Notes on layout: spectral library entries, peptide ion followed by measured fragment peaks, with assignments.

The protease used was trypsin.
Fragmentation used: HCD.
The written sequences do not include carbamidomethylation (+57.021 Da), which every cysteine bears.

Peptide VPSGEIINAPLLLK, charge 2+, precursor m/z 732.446
147.113 [0.29] = y1
157.097 [0.20] = internal PS-CO
169.134 [0.38] = a2
183.149 [0.07] = internal PL-CO
185.092 [0.36] = internal PS
197.128 [0.34] = b2
199.180 [0.07]
211.145 [0.12] = internal PL
224.103 [0.10] = internal PSG-H2O
242.113 [0.13] = internal PSG
242.186 [0.07] = y2-H2O
260.196 [0.45] = y2
274.103 [0.18] = internal SGE
282.181 [0.08] = internal APL
284.161 [0.10] = b3
300.156 [0.06] = internal GEI
324.228 [0.20] = internal PLL
325.151 [0.08]
341.182 [0.08] = b4
343.162 [0.15]
353.145 [0.09]
371.156 [0.85] = internal PSGE
373.281 [0.27] = y3
387.187 [0.11] = internal SGEI
396.225 [0.08] = internal INAP
412.259 [0.07]
437.312 [0.16] = internal PLLL
441.239 [0.13]
442.231 [0.13] = a5
456.246 [0.17]
470.225 [0.36] = b5
484.240 [0.51] = internal PSGEI
490.271 [0.06]
492.279 [0.07]
509.308 [0.15]
555.316 [0.19] = a6
569.324 [0.08]
583.312 [0.26] = b6
583.419 [0.85] = y5
597.324 [0.30] = internal PSGEII
605.367 [0.09]
622.393 [0.15]
654.455 [0.39] = y6
674.405 [0.06]
682.910 [0.79] = y13²⁺
685.353 [0.08]
696.394 [0.09] = b7
723.937 [0.06] = precursor-NH3²⁺
735.474 [0.09]
765.379 [0.10]
768.497 [0.86] = y7
782.407 [0.16]
810.435 [0.13] = b8
881.596 [1.00]
892.548 [0.07]
992.543 [0.10]
994.667 [0.62] = y9
1091.608 [0.18] = b11
1105.622 [0.09]
1123.702 [0.15] = y10
1180.731 [0.52] = y11
1204.688 [0.08] = b12
1267.762 [0.93] = y12
1364.812 [0.10] = y13
Certainty: 99%

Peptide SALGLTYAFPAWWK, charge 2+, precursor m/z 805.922
143.118 [0.03] = internal LG-CO
147.113 [0.11] = y1
159.076 [0.20] = b2
159.092 [0.17] = immonium W
169.097 [0.09] = internal PA
171.113 [0.09] = internal LG
175.119 [0.03]
186.123 [0.03]
199.144 [0.04]
199.180 [0.04]
215.139 [0.08] = internal LT
216.098 [0.03]
221.129 [0.08]
227.139 [0.20]
229.118 [0.03]
237.123 [0.03] = internal TY-CO
240.135 [0.04]
242.150 [0.04] = internal ALG
254.150 [0.15] = b3-H2O
258.145 [0.04]
265.118 [0.04] = internal TY
270.144 [0.03]
272.160 [0.22] = b3
284.161 [0.03]
284.196 [0.03] = internal LGL
288.171 [0.03]
301.187 [0.04] = a4
311.171 [0.21] = b4-H2O
316.166 [0.09] = y2-NH3
329.182 [0.35] = b4
333.193 [0.33] = y2
336.155 [0.04] = internal TYA
340.223 [0.04]
341.222 [0.03]
355.176 [0.25] = internal PAW
364.150 [0.03]
367.234 [0.03]
373.165 [0.04] = internal WW
397.251 [0.08]
412.219 [0.10]
414.272 [0.08] = a5
424.257 [0.04] = b5-H2O
442.269 [0.09] = b5
474.251 [0.10]
488.252 [0.03]
498.299 [0.03]
513.260 [0.08]
519.272 [0.32] = y3
525.305 [0.03] = b6-H2O
541.255 [0.12] = internal PAWW
573.283 [0.03] = y4-NH3
575.282 [0.03]
590.310 [0.09] = y4
687.361 [1.00] = y5
834.430 [0.39] = y6
838.393 [0.03]
905.466 [0.44] = y7
1068.534 [0.41] = y8
1106.645 [0.06]
1107.675 [0.03]
1169.575 [0.40] = y9
1282.665 [0.04] = y10
1283.660 [0.06]
1339.676 [0.19] = y11
Certainty: 99%